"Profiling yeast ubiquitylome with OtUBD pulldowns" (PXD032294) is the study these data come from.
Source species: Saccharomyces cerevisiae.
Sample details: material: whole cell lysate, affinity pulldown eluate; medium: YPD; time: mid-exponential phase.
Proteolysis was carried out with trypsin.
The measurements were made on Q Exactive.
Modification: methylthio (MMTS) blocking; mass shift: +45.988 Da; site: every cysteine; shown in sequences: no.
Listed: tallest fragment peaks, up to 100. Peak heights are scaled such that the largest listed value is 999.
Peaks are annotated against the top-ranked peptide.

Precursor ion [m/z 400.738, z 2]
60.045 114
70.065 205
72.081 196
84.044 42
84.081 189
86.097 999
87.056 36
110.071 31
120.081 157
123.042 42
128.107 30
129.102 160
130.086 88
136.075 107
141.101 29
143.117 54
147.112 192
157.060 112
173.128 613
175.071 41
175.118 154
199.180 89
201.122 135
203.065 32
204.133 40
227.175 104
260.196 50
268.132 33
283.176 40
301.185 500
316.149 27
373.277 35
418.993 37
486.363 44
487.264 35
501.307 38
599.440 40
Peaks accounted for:
60.045,a1+
70.065,immonium P
84.081,immonium K-NH3
86.097,immonium L/I
129.102,y1-H2O+
130.086,y1-NH3+
147.112,y1+
173.128,a2+
199.180,int IL-CO
201.122,b2+
204.133,y2+
227.175,int IL
283.176,y3-H2O+
301.185,y3+
487.264,y4+
Possible identities: {"SILWPGK": "confident, 99%"}
Mods: none | Elemental formula: C39H61N9O9 | Theoretical neutral mass: 799.4592 Da | Bond coverage: 5 of 6 | Protein's organism: Saccharomyces cerevisiae | Order not fixed by the main ion series: S1-I2